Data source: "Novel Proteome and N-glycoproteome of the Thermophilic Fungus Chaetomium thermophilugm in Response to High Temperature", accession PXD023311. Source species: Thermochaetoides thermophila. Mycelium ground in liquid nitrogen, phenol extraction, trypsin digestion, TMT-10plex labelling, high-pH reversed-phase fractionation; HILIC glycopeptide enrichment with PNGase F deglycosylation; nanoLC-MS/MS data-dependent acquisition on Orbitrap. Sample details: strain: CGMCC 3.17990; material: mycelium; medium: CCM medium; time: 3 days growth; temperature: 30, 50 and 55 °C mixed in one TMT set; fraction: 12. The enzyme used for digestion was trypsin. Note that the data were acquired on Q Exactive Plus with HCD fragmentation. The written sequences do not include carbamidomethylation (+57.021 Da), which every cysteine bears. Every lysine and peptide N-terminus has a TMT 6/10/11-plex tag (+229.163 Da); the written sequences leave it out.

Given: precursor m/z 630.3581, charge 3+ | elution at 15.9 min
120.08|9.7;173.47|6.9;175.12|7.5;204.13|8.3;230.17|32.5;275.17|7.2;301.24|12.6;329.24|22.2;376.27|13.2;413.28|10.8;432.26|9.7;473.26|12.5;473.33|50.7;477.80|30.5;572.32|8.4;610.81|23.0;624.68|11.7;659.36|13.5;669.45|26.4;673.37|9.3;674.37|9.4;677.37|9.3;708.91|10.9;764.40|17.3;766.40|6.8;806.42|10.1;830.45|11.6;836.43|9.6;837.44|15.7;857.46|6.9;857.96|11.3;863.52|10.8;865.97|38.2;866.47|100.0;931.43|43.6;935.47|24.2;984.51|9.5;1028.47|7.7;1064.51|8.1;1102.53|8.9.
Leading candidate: NEVSFEERPVPK, fairly high
PTMs: only the fixed ones
Chemical formula: C79[13C]8H139N19[15N]2O25
Calculated monoisotopic mass: 1888.0460 Da
Precursor error: +3.4 ppm
Explained intensity: 43%
Bond coverage: 9 of 11
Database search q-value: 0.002
Source protein: L-arabinitol 4-dehydrogenase (CTHT_0073860, G0SHY8)
Residues: 16-27
Taxon: Chaetomium thermophilum
Observed mass: 1888.052 Da
Annotated peaks:
376.27	y1 +K
473.33	y2 +P
669.45	y4 +PV
413.28	y5^2 +R
477.80	y6^2 +E
708.91	y10^2
473.26	b2 +NE
572.32	b3 +V
659.36	b4 +S
806.42	b5 +F
935.47	b6 +E
1064.51	b7 +E
610.81	b8^2 +R
624.68	p-17^3
120.08	F immonium
230.17	cleaved tag